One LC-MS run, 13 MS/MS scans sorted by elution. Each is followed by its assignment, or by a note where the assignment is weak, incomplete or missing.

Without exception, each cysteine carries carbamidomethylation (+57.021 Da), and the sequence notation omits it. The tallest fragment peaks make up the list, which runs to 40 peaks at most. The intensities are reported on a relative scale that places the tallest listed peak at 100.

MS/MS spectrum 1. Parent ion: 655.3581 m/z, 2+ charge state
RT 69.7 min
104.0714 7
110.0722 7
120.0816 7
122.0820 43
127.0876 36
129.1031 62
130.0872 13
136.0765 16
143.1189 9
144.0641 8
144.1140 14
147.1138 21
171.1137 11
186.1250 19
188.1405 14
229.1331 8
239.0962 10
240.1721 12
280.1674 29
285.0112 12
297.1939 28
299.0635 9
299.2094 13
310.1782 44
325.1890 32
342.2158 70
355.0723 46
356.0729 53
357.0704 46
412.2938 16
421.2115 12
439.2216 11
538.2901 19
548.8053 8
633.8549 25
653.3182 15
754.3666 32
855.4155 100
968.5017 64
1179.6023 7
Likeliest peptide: LGK[Carbamyl]LTTDVEYK, probability 90%
Assignments:
104.0714 7 (?)
110.0722 7 (?)
120.0816 7 (?)
122.0820 43 (?)
127.0876 36 (?)
129.1031 62 (y1-H2O)
130.0872 13 (y1-NH3)
136.0765 16 (Y immonium)
143.1189 9 (a2)
144.0641 8 (?)
144.1140 14 (?)
147.1138 21 (y1)
171.1137 11 (b2)
186.1250 19 (?)
188.1405 14 (?)
229.1331 8 (internal-GK[Carbamyl])
239.0962 10 (?)
240.1721 12 (?)
280.1674 29 (?)
285.0112 12 (?)
297.1939 28 (?)
299.0635 9 (?)
299.2094 13 (?)
310.1782 44 (y2)
325.1890 32 (b3-NH3)
342.2158 70 (b3)
355.0723 46 (?)
356.0729 53 (?)
357.0704 46 (?)
412.2938 16 (?)
421.2115 12 (y3-H2O)
439.2216 11 (y3)
538.2901 19 (y4)
548.8053 8 (?)
633.8549 25 (?)
653.3182 15 (y5)
754.3666 32 (y6)
855.4155 100 (y7)
968.5017 64 (y8)
1179.6023 7 (y10-NH3)

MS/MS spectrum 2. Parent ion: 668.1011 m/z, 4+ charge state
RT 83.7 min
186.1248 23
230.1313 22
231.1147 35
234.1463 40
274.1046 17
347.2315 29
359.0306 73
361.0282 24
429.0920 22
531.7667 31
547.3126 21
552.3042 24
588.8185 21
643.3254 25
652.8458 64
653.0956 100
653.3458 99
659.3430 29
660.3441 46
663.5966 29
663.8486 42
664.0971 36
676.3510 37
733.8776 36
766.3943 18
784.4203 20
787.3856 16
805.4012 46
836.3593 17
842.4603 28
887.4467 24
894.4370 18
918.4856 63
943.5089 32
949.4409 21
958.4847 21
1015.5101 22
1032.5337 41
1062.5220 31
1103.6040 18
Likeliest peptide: QFVERPFAGK[Carbamyl]FSEGKLEEAELSK, probability 40%
Assignments:
186.1248 23 (internal-GK)
230.1313 22 (?)
231.1147 35 (?)
234.1463 40 (y2)
274.1046 17 (internal-SEG)
347.2315 29 (y3)
359.0306 73 (?)
361.0282 24 (?)
429.0920 22 (?)
531.7667 31 (?)
547.3126 21 (y5)
552.3042 24 (y10++)
588.8185 21 (?)
643.3254 25 (b5-NH3)
652.8458 64 (?)
653.0956 100 (?)
653.3458 99 (?)
659.3430 29 (?)
660.3441 46 (?)
663.5966 29 (parent-H2O++++)
663.8486 42 (parent-NH3++++)
664.0971 36 (parent-NH3++++ iso1)
676.3510 37 (y6)
733.8776 36 (y13++)
766.3943 18 (?)
784.4203 20 (?)
787.3856 16 (y7-H2O)
805.4012 46 (y7)
836.3593 17 (?)
842.4603 28 (?)
887.4467 24 (b7-NH3)
894.4370 18 (?)
918.4856 63 (y8)
943.5089 32 (?)
949.4409 21 (?)
958.4847 21 (b8-NH3)
1015.5101 22 (b9-NH3)
1032.5337 41 (b9)
1062.5220 31 (?)
1103.6040 18 (y10)

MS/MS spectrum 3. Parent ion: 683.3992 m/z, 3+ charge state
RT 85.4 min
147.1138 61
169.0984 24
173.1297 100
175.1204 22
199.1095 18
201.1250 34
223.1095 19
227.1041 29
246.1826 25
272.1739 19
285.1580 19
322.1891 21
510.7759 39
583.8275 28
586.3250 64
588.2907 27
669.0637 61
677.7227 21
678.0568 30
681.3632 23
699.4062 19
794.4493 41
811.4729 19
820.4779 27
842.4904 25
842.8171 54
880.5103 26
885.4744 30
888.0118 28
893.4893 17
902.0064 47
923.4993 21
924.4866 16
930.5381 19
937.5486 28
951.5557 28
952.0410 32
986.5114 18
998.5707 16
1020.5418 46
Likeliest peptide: not identified

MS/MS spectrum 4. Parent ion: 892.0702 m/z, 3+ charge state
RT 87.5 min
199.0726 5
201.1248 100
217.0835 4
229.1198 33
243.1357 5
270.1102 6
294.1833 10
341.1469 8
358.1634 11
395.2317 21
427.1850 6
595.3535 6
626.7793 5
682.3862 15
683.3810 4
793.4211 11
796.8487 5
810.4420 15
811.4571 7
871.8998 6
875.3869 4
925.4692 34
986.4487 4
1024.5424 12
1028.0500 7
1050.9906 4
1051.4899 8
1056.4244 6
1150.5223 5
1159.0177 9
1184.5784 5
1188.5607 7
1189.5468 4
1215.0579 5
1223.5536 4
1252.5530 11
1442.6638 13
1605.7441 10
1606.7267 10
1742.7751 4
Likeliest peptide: DMESQLN[Deamidated]LHYGSNCVDQSSITFK, probability 80%; else DMESQ[Deamidated]LNLHYGSNCVDQSSITFK, probability 5%
Assignments, taking the likeliest candidate:
199.0726 5 (?)
201.1248 100 (?)
217.0835 4 (?)
229.1198 33 (?)
243.1357 5 (?)
270.1102 6 (?)
294.1833 10 (y2)
341.1469 8 (?)
358.1634 11 (?)
395.2317 21 (y3)
427.1850 6 (?)
595.3535 6 (y5)
626.7793 5 (?)
682.3862 15 (y6)
683.3810 4 (?)
793.4211 11 (y7-NH3)
796.8487 5 (?)
810.4420 15 (y7)
811.4571 7 (?)
871.8998 6 (y15++)
875.3869 4 (b15++)
925.4692 34 (y8)
986.4487 4 (?)
1024.5424 12 (y9)
1028.0500 7 (?)
1050.9906 4 (?)
1051.4899 8 (?)
1056.4244 6 (?)
1150.5223 5 (?)
1159.0177 9 (?)
1184.5784 5 (y10)
1188.5607 7 (?)
1189.5468 4 (?)
1215.0579 5 (?)
1223.5536 4 (?)
1252.5530 11 (?)
1442.6638 13 (y13)
1605.7441 10 (y14)
1606.7267 10 (?)
1742.7751 4 (y15)

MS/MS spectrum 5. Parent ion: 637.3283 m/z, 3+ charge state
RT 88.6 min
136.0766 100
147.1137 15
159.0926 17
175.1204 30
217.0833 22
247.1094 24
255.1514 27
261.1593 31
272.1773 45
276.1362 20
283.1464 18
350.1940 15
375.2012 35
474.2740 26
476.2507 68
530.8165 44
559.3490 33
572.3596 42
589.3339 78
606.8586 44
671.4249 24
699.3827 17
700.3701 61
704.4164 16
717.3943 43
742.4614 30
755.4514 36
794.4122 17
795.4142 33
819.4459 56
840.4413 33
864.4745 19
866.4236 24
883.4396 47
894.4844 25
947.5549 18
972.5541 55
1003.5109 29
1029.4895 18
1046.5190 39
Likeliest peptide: K[Carbamyl]VNHFVDYFQLTNNK, probability 75%; else [Carbamyl]-KVNHFVDYFQLTNNK, probability 15%
Assignments, taking the likeliest candidate:
136.0766 100 (Y immonium)
147.1137 15 (y1)
159.0926 17 (?)
175.1204 30 (?)
217.0833 22 (?)
247.1094 24 (?)
255.1514 27 (?)
261.1593 31 (y2)
272.1773 45 (?)
276.1362 20 (internal-FQ)
283.1464 18 (?)
350.1940 15 (y6-H2O++)
375.2012 35 (y3)
474.2740 26 (?)
476.2507 68 (y4)
530.8165 44 (?)
559.3490 33 (?)
572.3596 42 (?)
589.3339 78 (y5)
606.8586 44 (?)
671.4249 24 (?)
699.3827 17 (y6-H2O)
700.3701 61 (y6-NH3)
704.4164 16 (?)
717.3943 43 (y6)
742.4614 30 (?)
755.4514 36 (?)
794.4122 17 (?)
795.4142 33 (?)
819.4459 56 (?)
840.4413 33 (?)
864.4745 19 (?)
866.4236 24 (b7-NH3)
883.4396 47 (b7)
894.4844 25 (?)
947.5549 18 (?)
972.5541 55 (?)
1003.5109 29 (?)
1029.4895 18 (b8-NH3)
1046.5190 39 (b8)

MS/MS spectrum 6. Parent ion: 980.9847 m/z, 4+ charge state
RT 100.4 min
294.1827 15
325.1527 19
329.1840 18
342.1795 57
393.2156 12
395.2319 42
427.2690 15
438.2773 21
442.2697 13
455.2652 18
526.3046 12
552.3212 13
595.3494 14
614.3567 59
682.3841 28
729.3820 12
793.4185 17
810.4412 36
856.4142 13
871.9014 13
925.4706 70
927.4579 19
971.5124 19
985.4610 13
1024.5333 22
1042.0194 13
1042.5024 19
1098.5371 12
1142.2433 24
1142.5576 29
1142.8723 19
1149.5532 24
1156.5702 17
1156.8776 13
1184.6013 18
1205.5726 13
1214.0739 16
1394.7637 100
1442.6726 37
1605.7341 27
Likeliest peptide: LNNLAVFHEGK[Carbamyl]DIESQLNLHYGSNCVDQSSITFK, probability 85%
Assignments:
294.1827 15 (y2)
325.1527 19 (b3-NH3)
329.1840 18 (internal-SQL)
342.1795 57 (b3)
393.2156 12 (?)
395.2319 42 (y3)
427.2690 15 (a4)
438.2773 21 (?)
442.2697 13 (?)
455.2652 18 (b4)
526.3046 12 (b5)
552.3212 13 (?)
595.3494 14 (y5)
614.3567 59 (?)
682.3841 28 (y6)
729.3820 12 (?)
793.4185 17 (y7-NH3)
810.4412 36 (y7)
856.4142 13 (?)
871.9014 13 (y15++)
925.4706 70 (y8)
927.4579 19 (?)
971.5124 19 (?)
985.4610 13 (y17++)
1024.5333 22 (y9)
1042.0194 13 (?)
1042.5024 19 (?)
1098.5371 12 (?)
1142.2433 24 (?)
1142.5576 29 (?)
1142.8723 19 (?)
1149.5532 24 (y20++)
1156.5702 17 (?)
1156.8776 13 (?)
1184.6013 18 (?)
1205.5726 13 (y21-NH3++)
1214.0739 16 (y21++)
1394.7637 100 (?)
1442.6726 37 (y13)
1605.7341 27 (y14)

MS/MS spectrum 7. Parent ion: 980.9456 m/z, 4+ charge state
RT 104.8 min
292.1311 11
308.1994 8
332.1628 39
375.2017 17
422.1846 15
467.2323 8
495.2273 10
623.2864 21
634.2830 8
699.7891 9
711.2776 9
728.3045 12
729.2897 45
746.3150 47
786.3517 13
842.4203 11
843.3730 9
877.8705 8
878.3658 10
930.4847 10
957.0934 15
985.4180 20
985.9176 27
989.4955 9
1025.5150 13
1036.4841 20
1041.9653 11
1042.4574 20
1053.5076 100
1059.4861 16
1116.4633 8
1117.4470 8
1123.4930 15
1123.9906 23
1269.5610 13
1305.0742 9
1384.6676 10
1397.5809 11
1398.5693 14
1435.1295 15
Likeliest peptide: GPAGGENYPPIPYAYQYLSQLEDGSHSHEESGDGNGK, probability 40%
Assignments:
292.1311 11 (internal-YQ)
308.1994 8 (internal-PPI)
332.1628 39 (internal-PYA)
375.2017 17 (y4)
422.1846 15 (?)
467.2323 8 (?)
495.2273 10 (internal-PYAY)
623.2864 21 (internal-PYAYQ)
634.2830 8 (y7)
699.7891 9 (?)
711.2776 9 (?)
728.3045 12 (b8-H2O)
729.2897 45 (b8-NH3)
746.3150 47 (b8)
786.3517 13 (internal-PYAYQY)
842.4203 11 (?)
843.3730 9 (b9)
877.8705 8 (y17++)
878.3658 10 (y17++ iso1)
930.4847 10 (?)
957.0934 15 (?)
985.4180 20 (y19++)
985.9176 27 (y19++ iso1)
989.4955 9 (?)
1025.5150 13 (a11)
1036.4841 20 (b11-NH3)
1041.9653 11 (y20++)
1042.4574 20 (?)
1053.5076 100 (b11)
1059.4861 16 (?)
1116.4633 8 (y11)
1117.4470 8 (?)
1123.4930 15 (y21++)
1123.9906 23 (y21++ iso1)
1269.5610 13 (?)
1305.0742 9 (?)
1384.6676 10 (b14)
1397.5809 11 (y14)
1398.5693 14 (?)
1435.1295 15 (?)

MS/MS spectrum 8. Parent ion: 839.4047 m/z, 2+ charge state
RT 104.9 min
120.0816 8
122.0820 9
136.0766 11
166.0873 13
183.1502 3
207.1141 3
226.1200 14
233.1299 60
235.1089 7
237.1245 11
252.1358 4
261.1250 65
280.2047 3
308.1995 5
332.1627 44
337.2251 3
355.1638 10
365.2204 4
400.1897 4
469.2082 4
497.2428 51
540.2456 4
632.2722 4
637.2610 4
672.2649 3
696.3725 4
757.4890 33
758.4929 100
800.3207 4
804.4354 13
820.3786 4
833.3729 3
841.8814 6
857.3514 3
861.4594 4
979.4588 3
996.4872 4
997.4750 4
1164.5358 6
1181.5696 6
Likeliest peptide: GGAPQENYGPPIPYAF, probability 90%
Assignments:
120.0816 8 (F immonium)
122.0820 9 (?)
136.0766 11 (Y immonium)
166.0873 13 (y1)
183.1502 3 (?)
207.1141 3 (?)
226.1200 14 (internal-GAP)
233.1299 60 (?)
235.1089 7 (?)
237.1245 11 (y2)
252.1358 4 (internal-GPP)
261.1250 65 (?)
280.2047 3 (?)
308.1995 5 (internal-PPI)
332.1627 44 (internal-PYA)
337.2251 3 (?)
355.1638 10 (internal-PQE)
365.2204 4 (internal-GPPI)
400.1897 4 (y3)
469.2082 4 (internal-PQEN)
497.2428 51 (y4)
540.2456 4 (b6)
632.2722 4 (internal-PQENY)
637.2610 4 (b7-NH3)
672.2649 3 (?)
696.3725 4 (?)
757.4890 33 (?)
758.4929 100 (?)
800.3207 4 (b8-NH3)
804.4354 13 (y7)
820.3786 4 (?)
833.3729 3 (?)
841.8814 6 (?)
857.3514 3 (b9-NH3)
861.4594 4 (y8)
979.4588 3 (?)
996.4872 4 (?)
997.4750 4 (?)
1164.5358 6 (b12-NH3)
1181.5696 6 (b12)

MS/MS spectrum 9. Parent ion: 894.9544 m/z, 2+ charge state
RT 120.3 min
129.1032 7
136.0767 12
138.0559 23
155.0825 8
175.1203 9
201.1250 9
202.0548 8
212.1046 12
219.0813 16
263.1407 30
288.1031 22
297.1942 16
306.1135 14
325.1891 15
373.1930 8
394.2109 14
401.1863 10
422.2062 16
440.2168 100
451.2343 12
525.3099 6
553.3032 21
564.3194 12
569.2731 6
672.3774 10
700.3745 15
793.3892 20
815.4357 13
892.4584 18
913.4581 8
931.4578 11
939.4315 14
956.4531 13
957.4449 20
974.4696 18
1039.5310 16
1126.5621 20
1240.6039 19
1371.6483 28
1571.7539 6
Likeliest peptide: K[Carbamyl]ECGLETLPGGIDLFP, probability 20%; else [Carbamyl]-KECGLETLPGGIDLFP, probability 10%
Assignments, taking the likeliest candidate:
129.1032 7 (?)
136.0767 12 (?)
138.0559 23 (?)
155.0825 8 (?)
175.1203 9 (?)
201.1250 9 (?)
202.0548 8 (?)
212.1046 12 (?)
219.0813 16 (?)
263.1407 30 (y2)
288.1031 22 (?)
297.1942 16 (?)
306.1135 14 (?)
325.1891 15 (?)
373.1930 8 (?)
394.2109 14 (?)
401.1863 10 (?)
422.2062 16 (?)
440.2168 100 (?)
451.2343 12 (?)
525.3099 6 (?)
553.3032 21 (?)
564.3194 12 (?)
569.2731 6 (?)
672.3774 10 (?)
700.3745 15 (y7-H2O)
793.3892 20 (?)
815.4357 13 (y8)
892.4584 18 (?)
913.4581 8 (?)
931.4578 11 (?)
939.4315 14 (?)
956.4531 13 (b8-H2O)
957.4449 20 (b8-NH3)
974.4696 18 (b8)
1039.5310 16 (?)
1126.5621 20 (?)
1240.6039 19 (?)
1371.6483 28 (?)
1571.7539 6 (?)

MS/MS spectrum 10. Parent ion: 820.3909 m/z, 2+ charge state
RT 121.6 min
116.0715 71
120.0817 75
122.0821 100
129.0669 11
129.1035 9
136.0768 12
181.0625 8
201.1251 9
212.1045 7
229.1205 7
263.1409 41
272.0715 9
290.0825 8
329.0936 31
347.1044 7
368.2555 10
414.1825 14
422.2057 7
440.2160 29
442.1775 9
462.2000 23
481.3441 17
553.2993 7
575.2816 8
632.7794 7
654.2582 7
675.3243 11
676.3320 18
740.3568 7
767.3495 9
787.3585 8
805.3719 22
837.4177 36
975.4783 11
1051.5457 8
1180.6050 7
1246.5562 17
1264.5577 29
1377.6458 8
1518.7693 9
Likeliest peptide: ECGLETLPGGIDLFP, carrying a sodium ion in place of a proton (+21.982 Da) at an undetermined site, probability 90%
Assignments:
116.0715 71 (y1)
120.0817 75 (F immonium)
122.0821 100 (?)
129.0669 11 (?)
129.1035 9 (?)
136.0768 12 (?)
181.0625 8 (?)
201.1251 9 (?)
212.1045 7 (internal-PGG)
229.1205 7 (?)
263.1409 41 (y2)
272.0715 9 (b2-H2O)
290.0825 8 (b2)
329.0936 31 (b3-H2O)
347.1044 7 (b3)
368.2555 10 (?)
414.1825 14 (?)
422.2057 7 (?)
440.2160 29 (?)
442.1775 9 (b4-H2O)
462.2000 23 (internal-PGGID[Cation:Na])
481.3441 17 (?)
553.2993 7 (?)
575.2816 8 (internal-PGGID[Cation:Na]L)
632.7794 7 (?)
654.2582 7 (?)
675.3243 11 (?)
676.3320 18 (?)
740.3568 7 (y7)
767.3495 9 (?)
787.3585 8 (?)
805.3719 22 (?)
837.4177 36 (y8)
975.4783 11 (?)
1051.5457 8 (y10)
1180.6050 7 (y11)
1246.5562 17 (b12-H2O)
1264.5577 29 (b12)
1377.6458 8 (b13)
1518.7693 9 (?)

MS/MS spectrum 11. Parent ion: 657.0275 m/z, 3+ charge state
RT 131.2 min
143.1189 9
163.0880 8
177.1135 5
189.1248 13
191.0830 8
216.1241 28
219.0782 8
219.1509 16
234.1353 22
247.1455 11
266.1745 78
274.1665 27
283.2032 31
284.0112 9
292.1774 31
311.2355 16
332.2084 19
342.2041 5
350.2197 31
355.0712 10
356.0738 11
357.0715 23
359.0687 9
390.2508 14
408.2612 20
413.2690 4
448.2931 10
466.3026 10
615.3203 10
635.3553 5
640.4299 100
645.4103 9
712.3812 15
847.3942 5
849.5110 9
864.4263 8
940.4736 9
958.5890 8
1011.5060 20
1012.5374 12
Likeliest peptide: VFLDLLSAVANNPHAAFGL, probability 90%
Assignments:
143.1189 9 (?)
163.0880 8 (?)
177.1135 5 (?)
189.1248 13 (y2)
191.0830 8 (?)
216.1241 28 (?)
219.0782 8 (?)
219.1509 16 (a2)
234.1353 22 (?)
247.1455 11 (b2)
266.1745 78 (?)
274.1665 27 (?)
283.2032 31 (?)
284.0112 9 (?)
292.1774 31 (?)
311.2355 16 (?)
332.2084 19 (?)
342.2041 5 (?)
350.2197 31 (?)
355.0712 10 (?)
356.0738 11 (?)
357.0715 23 (?)
359.0687 9 (?)
390.2508 14 (?)
408.2612 20 (?)
413.2690 4 (?)
448.2931 10 (?)
466.3026 10 (?)
615.3203 10 (?)
635.3553 5 (?)
640.4299 100 (?)
645.4103 9 (?)
712.3812 15 (y7)
847.3942 5 (?)
849.5110 9 (?)
864.4263 8 (?)
940.4736 9 (y9)
958.5890 8 (?)
1011.5060 20 (y10)
1012.5374 12 (?)

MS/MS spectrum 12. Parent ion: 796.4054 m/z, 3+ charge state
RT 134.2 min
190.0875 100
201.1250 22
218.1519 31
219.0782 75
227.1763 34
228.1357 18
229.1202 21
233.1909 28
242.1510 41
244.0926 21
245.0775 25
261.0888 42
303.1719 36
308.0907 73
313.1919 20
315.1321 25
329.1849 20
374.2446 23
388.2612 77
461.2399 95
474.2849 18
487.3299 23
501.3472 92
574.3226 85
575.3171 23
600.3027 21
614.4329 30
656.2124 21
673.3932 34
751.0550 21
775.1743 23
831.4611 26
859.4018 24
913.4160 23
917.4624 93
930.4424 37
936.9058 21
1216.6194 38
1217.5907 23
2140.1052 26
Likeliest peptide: K[Carbamyl]LEGEMQALQADLDEVLNEAK, probability 25%; else [Carbamyl]-KLEGEMQALQADLDEVLNEAK, probability 15%
Assignments, taking the likeliest candidate:
190.0875 100 (?)
201.1250 22 (y2-NH3)
218.1519 31 (y2)
219.0782 75 (?)
227.1763 34 (?)
228.1357 18 (?)
229.1202 21 (?)
233.1909 28 (?)
242.1510 41 (?)
244.0926 21 (?)
245.0775 25 (?)
261.0888 42 (?)
303.1719 36 (?)
308.0907 73 (?)
313.1919 20 (internal-QAL)
315.1321 25 (internal-QAD)
329.1849 20 (y3-H2O)
374.2446 23 (?)
388.2612 77 (?)
461.2399 95 (y4)
474.2849 18 (?)
487.3299 23 (?)
501.3472 92 (?)
574.3226 85 (y5)
575.3171 23 (?)
600.3027 21 (b5)
614.4329 30 (?)
656.2124 21 (?)
673.3932 34 (y6)
751.0550 21 (?)
775.1743 23 (?)
831.4611 26 (?)
859.4018 24 (b7)
913.4160 23 (b8-NH3)
917.4624 93 (y8)
930.4424 37 (b8)
936.9058 21 (?)
1216.6194 38 (y11)
1217.5907 23 (?)
2140.1052 26 (?)

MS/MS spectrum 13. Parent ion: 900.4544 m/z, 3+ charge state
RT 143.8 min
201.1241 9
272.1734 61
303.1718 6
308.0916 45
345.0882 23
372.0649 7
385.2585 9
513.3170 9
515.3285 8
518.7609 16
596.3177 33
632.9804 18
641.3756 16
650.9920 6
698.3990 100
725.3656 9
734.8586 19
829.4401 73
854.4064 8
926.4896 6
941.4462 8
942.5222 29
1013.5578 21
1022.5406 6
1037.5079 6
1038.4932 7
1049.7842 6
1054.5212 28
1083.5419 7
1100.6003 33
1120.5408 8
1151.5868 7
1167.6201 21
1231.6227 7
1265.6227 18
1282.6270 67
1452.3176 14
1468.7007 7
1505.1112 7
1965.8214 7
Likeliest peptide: [Carbamyl]-RDPALEESILDWMSAIMGQQLPR, probability 45%
Assignments:
201.1241 9 (internal-SI)
272.1734 61 (y2)
303.1718 6 (?)
308.0916 45 (?)
345.0882 23 (?)
372.0649 7 (?)
385.2585 9 (y3)
513.3170 9 (y4)
515.3285 8 (?)
518.7609 16 (b9-H2O++)
596.3177 33 (b5)
632.9804 18 (?)
641.3756 16 (y5)
650.9920 6 (?)
698.3990 100 (y6)
725.3656 9 (b6)
734.8586 19 (b12++)
829.4401 73 (y7)
854.4064 8 (b7)
926.4896 6 (?)
941.4462 8 (b8)
942.5222 29 (y8)
1013.5578 21 (y9)
1022.5406 6 (?)
1037.5079 6 (b9-NH3)
1038.4932 7 (?)
1049.7842 6 (?)
1054.5212 28 (b9)
1083.5419 7 (?)
1100.6003 33 (y10)
1120.5408 8 (?)
1151.5868 7 (?)
1167.6201 21 (b10)
1231.6227 7 (y11)
1265.6227 18 (b11-NH3)
1282.6270 67 (b11)
1452.3176 14 (?)
1468.7007 7 (b12)
1505.1112 7 (?)
1965.8214 7 (?)

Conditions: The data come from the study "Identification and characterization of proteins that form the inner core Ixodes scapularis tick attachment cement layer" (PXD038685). The study's record names Ixodes scapularis and Oryctolagus cuniculus. The sample: extract: urea protein extract, trypsin digest. Proteins were cut into peptides with trypsin. Measured on Q Exactive HF.